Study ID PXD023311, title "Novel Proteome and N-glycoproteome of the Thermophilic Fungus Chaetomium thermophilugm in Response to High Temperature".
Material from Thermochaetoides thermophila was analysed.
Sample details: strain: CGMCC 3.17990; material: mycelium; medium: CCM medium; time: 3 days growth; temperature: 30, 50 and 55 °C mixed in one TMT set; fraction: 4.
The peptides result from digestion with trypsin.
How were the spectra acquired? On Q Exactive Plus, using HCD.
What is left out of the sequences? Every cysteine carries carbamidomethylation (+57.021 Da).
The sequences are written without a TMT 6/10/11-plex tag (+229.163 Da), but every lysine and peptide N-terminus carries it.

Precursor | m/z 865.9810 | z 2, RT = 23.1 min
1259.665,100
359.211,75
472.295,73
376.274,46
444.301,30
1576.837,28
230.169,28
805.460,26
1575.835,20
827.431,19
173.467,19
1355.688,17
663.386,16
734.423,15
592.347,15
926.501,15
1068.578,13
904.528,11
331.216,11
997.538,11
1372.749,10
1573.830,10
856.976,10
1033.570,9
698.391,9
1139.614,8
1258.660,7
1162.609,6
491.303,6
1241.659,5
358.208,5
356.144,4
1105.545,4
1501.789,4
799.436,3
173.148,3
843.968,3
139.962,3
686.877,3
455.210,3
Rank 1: EIPEEVAAATDK, 0.99
Mods: only the fixed ones; Chemical formula: C70[13C]8H129N15[15N]2O26; Bonds covered: 11 of 11; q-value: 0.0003; Protein match: Isovaleryl-CoA dehydrogenase-like protein (CTHT_0013310, G0S1E5); Residues: 71-82; Neutral mass: 1729.947 Da; Residues whose order the peaks leave open: none
Assigned peaks: {"whole tag": 230.169, "a1": 331.216, "internal PEE": 356.144, "b1": 359.211, "y1": 376.274, "a2": 444.301, "internal PEEV": 455.210, "b2": 472.295, "y2": 491.303, "y3": 592.347, "y4": 663.386, "y11(2+)": 686.877, "b4": 698.391, "y5": 734.423, "a5": 799.436, "y6": 805.460, "b5": 827.431, "parent-H2O(2+)": 856.976, "y7": 904.528, "b6": 926.501, "b7": 997.538, "y8": 1033.570, "b8": 1068.578, "b9": 1139.614, "y9": 1162.609, "y10-H2O": 1241.659, "y10": 1259.665, "b11": 1355.688, "y11": 1372.749}